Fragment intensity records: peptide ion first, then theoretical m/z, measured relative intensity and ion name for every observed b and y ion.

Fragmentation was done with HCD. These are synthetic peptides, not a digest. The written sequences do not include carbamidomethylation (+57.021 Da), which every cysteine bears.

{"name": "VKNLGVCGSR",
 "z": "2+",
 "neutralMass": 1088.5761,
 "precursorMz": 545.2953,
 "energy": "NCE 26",
 "ions": [[175.119,1,"y1"],[228.171,26,"b2"],[319.172,3,"y3"],[342.214,9,"b3"],[431.714,1,"y8++"],[455.298,9,"b4"],[479.203,11,"y4"],[495.761,35,"y9++"],[512.319,2,"b5"],[578.271,6,"y5"],[611.388,5,"b6"],[635.293,45,"y6"],[748.377,23,"y7"],[771.418,1,"b7"],[862.420,100,"y8"],[990.515,1,"y9"]]}

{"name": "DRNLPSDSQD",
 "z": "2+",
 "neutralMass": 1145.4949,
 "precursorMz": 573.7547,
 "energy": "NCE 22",
 "ions": [[134.045,3,"y1"],[262.103,13,"y2"],[272.135,2,"b2"],[298.661,1,"b5++"],[349.135,9,"y3"],[386.178,3,"b3"],[399.691,10,"b7++"],[443.207,23,"b8++"],[464.162,3,"y4"],[499.262,100,"b4"],[507.236,27,"b9++"],[551.194,3,"y5"],[596.315,5,"b5"],[648.247,48,"y6"],[683.347,10,"b6"],[798.374,22,"b7"],[885.406,17,"b8"],[1013.465,3,"b9"]]}

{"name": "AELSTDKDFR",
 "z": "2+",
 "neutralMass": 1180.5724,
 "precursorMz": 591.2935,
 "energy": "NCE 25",
 "ions": [[175.119,2,"y1"],[201.087,21,"b2"],[314.171,7,"b3"],[322.187,100,"y2"],[391.196,2,"y6++"],[401.203,3,"b4"],[434.712,10,"y7++"],[437.214,2,"y3"],[491.254,46,"y8++"],[555.775,8,"y9++"],[565.309,7,"y4"],[617.278,3,"b6"],[680.336,5,"y5"],[781.384,8,"y6"],[860.400,50,"b8"],[868.416,18,"y7"],[981.500,9,"y8"]]}

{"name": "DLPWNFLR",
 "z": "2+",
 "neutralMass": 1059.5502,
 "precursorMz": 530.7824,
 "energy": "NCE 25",
 "ions": [[229.118,5,"b2"],[416.727,100,"y6++"],[549.314,6,"y4"],[735.394,5,"y5"],[832.446,17,"y6"]]}

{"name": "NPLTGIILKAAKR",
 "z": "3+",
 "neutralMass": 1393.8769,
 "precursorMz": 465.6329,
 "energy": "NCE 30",
 "ions": [[175.119,6,"y1"],[212.103,90,"b2"],[223.148,2,"y4++"],[287.195,5,"y5++"],[325.187,2,"b3"],[343.737,6,"y6++"],[374.251,4,"y3"],[400.279,100,"y7++"],[426.235,2,"b4"],[445.288,15,"y4"],[456.821,5,"y8++"],[485.332,24,"y9++"],[535.856,73,"y10++"],[573.383,16,"y5"],[592.398,26,"y11++"],[640.924,6,"y12++"],[686.467,23,"y6"],[799.551,15,"y7"]]}

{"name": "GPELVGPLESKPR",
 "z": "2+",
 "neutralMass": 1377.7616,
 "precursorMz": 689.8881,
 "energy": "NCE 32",
 "ions": [[155.081,10,"b2"],[272.172,5,"y2"],[284.124,34,"b3"],[397.208,20,"b4"],[400.267,1,"y3"],[413.743,2,"y7++"],[442.253,5,"y8++"],[487.299,6,"y4"],[491.788,4,"y9++"],[496.277,10,"b5"],[548.330,4,"y10++"],[553.298,3,"b6"],[616.341,3,"y5"],[661.377,2,"y12++"],[729.425,1,"y6"],[826.478,31,"y7"],[883.500,100,"y8"],[982.568,41,"y9"],[1095.652,8,"y10"],[1224.695,4,"y11"]]}

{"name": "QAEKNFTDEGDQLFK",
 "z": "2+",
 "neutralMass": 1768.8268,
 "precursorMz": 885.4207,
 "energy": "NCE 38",
 "ions": [[147.113,72,"y1"],[200.103,30,"b2"],[294.181,100,"y2"],[329.146,29,"b3"],[407.265,30,"y3"],[535.324,25,"y4"],[618.262,9,"b11++"],[707.372,19,"y6"],[836.415,29,"y7"],[951.442,19,"y8"],[1052.490,41,"y9"],[1199.558,29,"y10"],[1313.601,24,"y11"],[1441.696,10,"y12"]]}

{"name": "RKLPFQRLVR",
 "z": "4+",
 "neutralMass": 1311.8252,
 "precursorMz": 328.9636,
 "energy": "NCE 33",
 "ions": [[143.105,3,"b2++"],[175.119,50,"y1"],[199.647,13,"b3++"],[248.174,2,"b4++"],[272.190,2,"y4++"],[274.187,7,"y2"],[285.203,61,"b2"],[305.856,6,"y7+++"],[336.219,19,"y5++"],[387.271,14,"y3"],[398.287,9,"b3"],[409.753,92,"y6++"],[458.280,100,"y7++"],[514.822,2,"y8++"],[671.431,2,"y5"],[818.500,1,"y6"]]}

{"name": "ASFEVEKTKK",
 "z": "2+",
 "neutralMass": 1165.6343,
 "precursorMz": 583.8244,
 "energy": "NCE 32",
 "ions": [[147.113,49,"y1"],[159.076,29,"b2"],[275.208,37,"y2"],[306.145,12,"b3"],[366.734,8,"y6++"],[376.255,31,"y3"],[431.256,8,"y7++"],[435.187,26,"b4"],[504.350,31,"y4"],[504.790,81,"y8++"],[534.256,6,"b5"],[548.306,49,"y9++"],[633.393,58,"y5"],[732.461,99,"y6"],[861.504,100,"y7"],[892.441,12,"b8"],[1008.572,37,"y8"],[1020.536,9,"b9"],[1095.604,10,"y9"]]}

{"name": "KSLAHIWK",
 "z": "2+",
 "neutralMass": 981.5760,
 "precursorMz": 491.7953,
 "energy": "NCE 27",
 "ions": [[147.113,40,"y1"],[216.134,10,"b2"],[329.218,6,"b3"],[333.192,38,"y2"],[384.232,4,"y6++"],[400.255,4,"b4"],[418.742,13,"b7++"],[427.748,13,"y7++"],[446.276,12,"y3"],[537.314,17,"b5"],[583.335,12,"y4"],[650.398,33,"b6"],[654.372,17,"y5"],[767.456,35,"y6"],[836.478,35,"b7"],[854.488,100,"y7"]]}